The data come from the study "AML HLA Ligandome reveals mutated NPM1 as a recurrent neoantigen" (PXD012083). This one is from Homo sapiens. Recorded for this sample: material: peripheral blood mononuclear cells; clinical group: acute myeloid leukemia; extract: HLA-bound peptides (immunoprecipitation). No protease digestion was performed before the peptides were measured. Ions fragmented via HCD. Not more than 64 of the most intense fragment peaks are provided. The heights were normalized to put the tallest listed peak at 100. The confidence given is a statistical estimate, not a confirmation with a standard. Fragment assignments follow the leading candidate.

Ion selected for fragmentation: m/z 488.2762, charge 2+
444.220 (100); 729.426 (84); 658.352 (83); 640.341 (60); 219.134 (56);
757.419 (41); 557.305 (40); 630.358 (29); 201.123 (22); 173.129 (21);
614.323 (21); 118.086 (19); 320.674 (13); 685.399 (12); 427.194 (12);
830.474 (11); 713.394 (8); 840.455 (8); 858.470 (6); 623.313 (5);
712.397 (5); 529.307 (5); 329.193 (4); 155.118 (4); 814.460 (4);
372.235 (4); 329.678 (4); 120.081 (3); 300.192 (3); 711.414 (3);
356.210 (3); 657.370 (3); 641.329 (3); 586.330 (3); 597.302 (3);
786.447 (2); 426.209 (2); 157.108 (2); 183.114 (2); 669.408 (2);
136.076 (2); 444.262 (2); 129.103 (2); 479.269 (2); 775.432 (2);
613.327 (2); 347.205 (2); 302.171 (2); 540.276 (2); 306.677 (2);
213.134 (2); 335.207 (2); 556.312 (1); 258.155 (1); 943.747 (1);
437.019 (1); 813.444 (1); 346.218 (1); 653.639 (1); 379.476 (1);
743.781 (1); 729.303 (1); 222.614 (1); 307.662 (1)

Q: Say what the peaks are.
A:
- 118.086: y1
- 201.123: y2-H2O
- 219.134: y2
- 222.614: b4 2+
- 258.155: b2
- 300.192: y3-H2O
- 302.171: int(TVT)
- 320.674: b6-H2O 2+
- 329.193: b3
- 329.678: b6 2+
- 426.209: b4-H2O
- 427.194: b4-NH3
- 444.220: b4
- 479.269: p-H2O 2+
- 529.307: a5
- 540.276: b5-NH3
- 557.305: b5
- 630.358: a6
- 640.341: b6-H2O
- 641.329: b6-NH3
- 658.352: b6
- 729.426: a7
- 757.419: b7
- 830.474: a8
- 840.455: b8-H2O
- 858.470: b8

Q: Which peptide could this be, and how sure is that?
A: RTADITVTV
Assignment confidence: 99%
Close rivals: none close

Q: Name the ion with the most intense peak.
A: For m/z 444.220, the assignment is b4: the first 4 residues (RTAD), charge 1+.